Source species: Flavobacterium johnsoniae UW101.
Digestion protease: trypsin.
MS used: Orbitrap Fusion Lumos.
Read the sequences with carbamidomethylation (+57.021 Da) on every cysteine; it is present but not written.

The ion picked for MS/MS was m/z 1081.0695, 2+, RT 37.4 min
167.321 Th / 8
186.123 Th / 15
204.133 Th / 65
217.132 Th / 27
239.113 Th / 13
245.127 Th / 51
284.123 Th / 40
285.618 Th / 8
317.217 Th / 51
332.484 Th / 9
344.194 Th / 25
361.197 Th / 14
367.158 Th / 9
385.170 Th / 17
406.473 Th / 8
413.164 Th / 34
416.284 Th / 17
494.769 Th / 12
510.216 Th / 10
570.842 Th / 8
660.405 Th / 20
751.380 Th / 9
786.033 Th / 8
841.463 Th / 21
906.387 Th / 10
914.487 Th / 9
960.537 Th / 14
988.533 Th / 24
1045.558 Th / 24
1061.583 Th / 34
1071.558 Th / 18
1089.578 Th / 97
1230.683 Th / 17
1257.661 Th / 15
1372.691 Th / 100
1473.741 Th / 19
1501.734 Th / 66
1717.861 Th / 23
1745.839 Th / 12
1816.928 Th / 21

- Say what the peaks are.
  y2 +GK 204.133
y3 +I 317.217
y4 +V 416.284
y6 +PF 660.405
b3 +FGR 361.197
b8 841.463
b9 +F 988.533
b10 +T 1089.578
b12 +PA 1257.661
b13 +D 1372.691
b14 +E 1501.734
y2-H2O 186.123
b10-H2O 1071.558
a9 960.537
a10 1061.583
a14 1473.741
internal PF-CO 217.132
internal PF 245.127
internal PAD 284.123
internal PFV 344.194
internal TPAD 385.170
internal PADE 413.164
internal PADEP 510.216

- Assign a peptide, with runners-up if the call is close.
  FGRPVVANFTPADEPFVIGK (confidence 0.99)